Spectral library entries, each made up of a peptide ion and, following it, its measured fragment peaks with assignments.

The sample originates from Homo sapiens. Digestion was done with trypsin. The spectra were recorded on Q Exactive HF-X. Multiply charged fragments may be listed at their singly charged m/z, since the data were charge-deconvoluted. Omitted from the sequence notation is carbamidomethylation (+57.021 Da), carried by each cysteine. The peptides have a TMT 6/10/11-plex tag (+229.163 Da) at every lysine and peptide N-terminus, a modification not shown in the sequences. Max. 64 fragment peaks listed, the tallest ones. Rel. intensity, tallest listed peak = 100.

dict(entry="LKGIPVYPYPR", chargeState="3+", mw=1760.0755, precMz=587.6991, mass=[102.06, 110.07, 119.05, 120.08, 136.08, 169.13, 175.12, 181.06, 191.12, 197.13, 199.07, 217.10, 223.11, 230.16, 230.17, 248.18, 255.15, 262.12, 272.17, 273.21, 302.16, 343.26, 344.21, 376.28, 387.26, 415.25, 432.29, 459.31, 500.34, 514.32, 523.31, 528.34, 532.29, 539.30, 556.33, 573.36, 584.33, 620.33, 629.38, 637.36, 657.38, 695.35, 703.40, 716.42, 720.43, 726.40, 744.41, 757.54, 784.42, 791.46, 842.62, 870.62, 879.48, 889.46, 891.47, 892.48, 907.47, 978.51, 1038.75, 1066.74, 1229.81, 1447.84, 1604.97, 1662.10], h=[4, 6, 4, 65, 100, 4, 8, 4, 6, 3, 5, 3, 6, 4, 54, 5, 11, 4, 4, 3, 4, 4, 12, 39, 7, 39, 4, 22, 7, 3, 11, 38, 7, 14, 15, 30, 5, 4, 6, 16, 45, 3, 21, 7, 15, 44, 54, 15, 5, 5, 27, 20, 11, 9, 6, 9, 16, 12, 4, 17, 9, 4, 24, 4], annotation=["", "", "", "", "imm. Y", "", "y1", "", "", "", "", "", "", "", "intact tag", "", "y2-NH3", "", "y2", "", "", "b1", "", "", "", "", "", "", "", "", "", "", "y4", "", "", "", "", "", "", "", "", "y5", "", "", "", "", "", "b3", "", "", "a4", "b4", "", "", "y7", "", "", "", "a6", "b6", "b7", "", "", ""])
Match confidence: 99%

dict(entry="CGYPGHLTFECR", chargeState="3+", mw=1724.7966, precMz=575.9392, mass=[110.07, 112.09, 115.09, 120.08, 136.08, 155.08, 158.09, 158.14, 172.07, 175.12, 177.10, 188.16, 205.10, 212.10, 214.25, 223.16, 230.17, 262.12, 262.15, 318.12, 331.14, 331.18, 335.15, 359.17, 376.16, 376.28, 377.24, 390.20, 416.19, 433.22, 447.22, 475.35, 489.27, 513.21, 547.29, 570.23, 578.37, 580.29, 582.29, 610.29, 637.31, 652.37, 677.44, 694.33, 712.31, 764.36, 775.55, 776.51, 783.41, 805.36, 805.57, 825.39, 873.43, 880.47, 922.62, 976.63, 993.65, 994.65, 997.67, 1086.59, 1114.58, 1133.76, 1151.78, 1725.96], h=[52, 3, 2, 44, 9, 4, 6, 3, 3, 13, 6, 3, 9, 4, 4, 3, 31, 4, 2, 6, 4, 4, 10, 3, 4, 11, 4, 5, 3, 13, 12, 7, 3, 3, 3, 3, 6, 6, 11, 21, 7, 3, 6, 10, 12, 23, 4, 5, 5, 3, 3, 8, 6, 3, 4, 3, 5, 35, 4, 3, 4, 4, 100, 8], annotation=["imm. H", "imm. R-NH3", "", "imm. F", "imm. Y", "", "y1-NH3", "", "", "y1", "", "", "", "", "", "", "intact tag", "", "", "y2-NH3", "", "", "y2", "", "", "", "", "b1", "", "", "b2", "", "", "", "", "", "", "", "a3", "b3", "", "", "", "", "y5", "b5", "", "", "", "", "", "y6", "", "", "", "", "", "", "", "", "", "", "", ""])
Match confidence: 99%

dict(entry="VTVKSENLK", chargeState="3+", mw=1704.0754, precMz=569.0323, mass=[110.07, 155.13, 156.12, 158.13, 158.14, 173.15, 175.16, 186.15, 188.16, 214.36, 214.37, 230.17, 301.24, 329.24, 358.23, 376.28, 386.26, 430.29, 473.33, 489.36, 498.34, 529.36, 546.38, 603.40, 731.49, 732.45, 790.56, 819.48, 858.62, 886.61, 973.65, 1018.61, 1021.62, 1072.64, 1074.70, 1102.69, 1173.69, 1176.74, 1188.74, 1216.73, 1219.73, 1221.73, 1275.81, 1301.82, 1320.80, 1329.81, 1347.83, 1371.80, 1376.85, 1377.82, 1388.83, 1390.84, 1392.83, 1394.86, 1395.85, 1475.92, 1505.94, 1529.94, 1532.95, 1546.96, 1548.96, 1895.09, 1898.11, 1901.10], h=[6, 4, 3, 2, 2, 7, 4, 6, 6, 6, 3, 86, 18, 18, 4, 21, 4, 11, 3, 5, 2, 5, 2, 8, 2, 4, 4, 15, 3, 6, 3, 3, 4, 6, 5, 7, 3, 9, 4, 14, 4, 5, 7, 6, 3, 6, 6, 3, 26, 2, 2, 17, 4, 6, 12, 11, 3, 9, 7, 49, 100, 4, 3, 3], annotation=["", "", "", "", "", "", "", "", "", "", "", "intact tag", "a1", "b1", "", "y1", "", "b2", "", "y2", "", "b3", "", "y3", "", "y4", "", "y5", "a4", "b4", "b5", "", "", "", "a6", "b6", "", "y6", "a7", "b7", "", "", "y7", "a8", "", "b8", "", "", "y8", "", "", "", "", "", "", "", "", "", "", "", "", "", "", ""])
Match confidence: 99%

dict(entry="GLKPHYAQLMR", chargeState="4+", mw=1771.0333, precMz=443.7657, mass=[101.07, 104.05, 110.07, 119.05, 136.08, 157.13, 158.09, 175.12, 186.64, 200.10, 207.11, 207.12, 215.02, 230.17, 235.12, 240.13, 274.19, 287.19, 289.13, 306.16, 313.19, 330.27, 331.22, 331.55, 343.25, 363.17, 372.28, 376.28, 400.28, 402.22, 416.26, 417.30, 419.24, 482.33, 487.31, 496.33, 517.31, 530.28, 547.30, 600.41, 603.42, 618.34, 630.39, 729.54, 757.54, 781.40, 786.56, 809.54, 810.60, 814.56, 826.59, 835.53, 854.59, 927.64, 947.66, 963.65, 964.66, 992.65, 1056.68, 1126.72, 1154.71, 1172.74, 1225.75, 1329.87], h=[3, 2, 19, 2, 42, 3, 5, 18, 2, 5, 3, 6, 3, 20, 2, 5, 5, 7, 7, 5, 3, 2, 3, 3, 3, 2, 3, 4, 6, 2, 2, 2, 6, 15, 3, 15, 9, 5, 11, 2, 2, 22, 7, 26, 100, 9, 2, 2, 4, 3, 4, 2, 17, 3, 4, 12, 20, 23, 6, 5, 2, 12, 3, 14], annotation=["imm. Q", "imm. M", "imm. H", "", "imm. Y", "", "y1-NH3", "y1", "", "int. AQ", "", "int. PH-CO", "", "intact tag", "int. PH", "", "", "b1", "y2-NH3", "y2", "int. AQL", "", "b5(3+)", "", "", "int. YAQ", "a2", "", "b2", "y3-NH3", "", "", "y3", "", "", "b5(2+)", "", "y4-NH3", "y4", "", "", "y5", "", "a3", "b3", "y6", "", "", "", "", "a4", "", "b4", "", "", "", "", "", "", "a6", "b6", "", "b7", ""])
Match confidence: 99%